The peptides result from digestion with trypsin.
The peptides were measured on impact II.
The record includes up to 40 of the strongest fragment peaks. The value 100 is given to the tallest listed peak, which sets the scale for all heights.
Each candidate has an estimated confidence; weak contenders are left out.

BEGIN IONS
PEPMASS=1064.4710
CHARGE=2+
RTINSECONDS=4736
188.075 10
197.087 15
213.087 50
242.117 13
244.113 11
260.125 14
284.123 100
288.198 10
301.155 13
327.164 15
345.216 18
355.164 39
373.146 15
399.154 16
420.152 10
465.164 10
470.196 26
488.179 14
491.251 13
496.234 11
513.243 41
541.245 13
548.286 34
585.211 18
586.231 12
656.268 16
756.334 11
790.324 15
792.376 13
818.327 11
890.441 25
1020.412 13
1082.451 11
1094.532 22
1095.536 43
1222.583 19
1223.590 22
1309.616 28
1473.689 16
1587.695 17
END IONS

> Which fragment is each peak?
m/z 288.198: y2
m/z 548.286: y4
m/z 890.441: y7
m/z 1094.532: y9
m/z 1222.583: y10
m/z 1309.616: y11
m/z 1587.695: y13
m/z 284.123: b3
m/z 355.164: b4
m/z 541.245: b5
m/z 656.268: b6
m/z 327.164: a4
m/z 513.243: a5
m/z 488.179: internal DAWD
m/z 1223.590: y10 13C

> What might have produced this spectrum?
APDAWDYSQGFVNEEMIR (prob. 99%)

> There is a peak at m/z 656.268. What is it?
m/z 656.268 is identified as b6, representing the first 6 residues (APDAWD), charge 1+.

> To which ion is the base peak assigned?
The m/z 284.123 peak is b3, meaning the first 3 residues (APD), charge 1+.

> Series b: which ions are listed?
b3, b4, b5 and b6.

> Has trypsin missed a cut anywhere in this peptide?
Count: 0.